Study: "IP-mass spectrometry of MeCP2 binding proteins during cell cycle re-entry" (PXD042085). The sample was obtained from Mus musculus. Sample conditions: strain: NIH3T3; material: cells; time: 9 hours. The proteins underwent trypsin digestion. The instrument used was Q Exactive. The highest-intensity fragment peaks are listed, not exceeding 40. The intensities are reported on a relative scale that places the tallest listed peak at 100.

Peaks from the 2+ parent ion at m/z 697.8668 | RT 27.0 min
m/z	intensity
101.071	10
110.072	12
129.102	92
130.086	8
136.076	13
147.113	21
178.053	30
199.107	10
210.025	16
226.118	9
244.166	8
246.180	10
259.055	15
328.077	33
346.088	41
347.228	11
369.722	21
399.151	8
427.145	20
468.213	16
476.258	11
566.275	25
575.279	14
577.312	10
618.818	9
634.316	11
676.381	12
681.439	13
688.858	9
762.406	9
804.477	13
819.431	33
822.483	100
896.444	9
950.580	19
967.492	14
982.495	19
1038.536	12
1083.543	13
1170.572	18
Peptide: EDSQIPGAHLTVK - 90%
Modifications: none
Formula: C60H99N17O21
Precursor mass error: -0.8 ppm
Explained intensity: 48%
Bonds covered: 5 of 12
Species: Mus musculus
Peak labels: y1 147.11, y2 246.18, y3 347.23, y8 822.48, b9(2+) 468.21, b11(2+) 575.28, y1-H2O 129.10, y1-NH3 130.09, y8-H2O 804.48, b11-H2O(2+) 566.28, precursor-H2O(2+) 688.86, int(PGA) 226.12, int(PGAHL) 476.26, int(PGAHLT) 577.31, imm(Q) 101.07, imm(H) 110.07